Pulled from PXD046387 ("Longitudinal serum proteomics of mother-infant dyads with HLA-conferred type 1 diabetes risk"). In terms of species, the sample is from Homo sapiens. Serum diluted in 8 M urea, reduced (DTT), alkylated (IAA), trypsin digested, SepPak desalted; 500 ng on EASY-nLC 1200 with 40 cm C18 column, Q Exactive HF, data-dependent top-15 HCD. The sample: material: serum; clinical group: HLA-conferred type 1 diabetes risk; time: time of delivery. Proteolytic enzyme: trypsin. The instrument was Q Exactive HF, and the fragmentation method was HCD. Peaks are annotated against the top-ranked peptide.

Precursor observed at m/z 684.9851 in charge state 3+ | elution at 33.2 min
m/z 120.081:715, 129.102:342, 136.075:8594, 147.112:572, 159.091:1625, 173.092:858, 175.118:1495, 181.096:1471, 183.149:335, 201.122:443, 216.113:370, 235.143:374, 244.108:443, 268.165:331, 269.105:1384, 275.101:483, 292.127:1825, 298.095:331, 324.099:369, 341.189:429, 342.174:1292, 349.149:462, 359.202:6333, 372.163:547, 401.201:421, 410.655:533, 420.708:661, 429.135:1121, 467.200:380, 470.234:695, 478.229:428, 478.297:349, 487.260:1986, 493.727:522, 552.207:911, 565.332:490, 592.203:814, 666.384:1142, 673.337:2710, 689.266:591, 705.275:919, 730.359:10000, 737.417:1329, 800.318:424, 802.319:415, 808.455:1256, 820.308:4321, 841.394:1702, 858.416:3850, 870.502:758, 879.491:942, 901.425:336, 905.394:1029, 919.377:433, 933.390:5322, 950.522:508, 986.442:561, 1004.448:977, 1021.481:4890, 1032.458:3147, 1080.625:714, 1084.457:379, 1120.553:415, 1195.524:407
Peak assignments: 175.118 y1+ +R, 359.202 y3+ +PS, 487.260 y4+ +Q, 673.337 y5+ +W, 730.359 y6+ +G, 858.416 y7+ +Q, 1021.481 y8+ +Y, 1120.553 y9+ +V, 269.105 b2+ +MH, 429.135 b3+ +C(+57.02), 592.203 b4+ +Y, 705.275 b5+ +L, 820.308 b6+ +D, 410.655 b6++, 933.390 b7+ +L, 467.200 b7++, 1032.458 b8+ +V, 1195.524 b9+ +Y, 341.189 y3-H2O+, 342.174 y3-NH3+, 470.234 y4-NH3+, 841.394 y7-NH3+, 420.708 y7-H2O++, 1004.448 y8-NH3+, 905.394 a7+, 216.113 internal GW-CO, 244.108 internal GW, 292.127 internal YQ, 298.095 internal HC(+57.02), 324.099 internal C(+57.02)Y, 349.149 internal YQG, 372.163 internal QGW, 552.207 internal C(+57.02)YLD, 136.075 Y immonium, 159.091 W immonium
Interpretation: MHC(+57.02)YLDLVYQGWQPSR (very strong)
Mods: carbamidomethylation on C3; Intensity explained: 80%; Cleavages seen: 13 of 15; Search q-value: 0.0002; Species: Homo sapiens; Order not shown by the fragments: M1-H2, P14-S15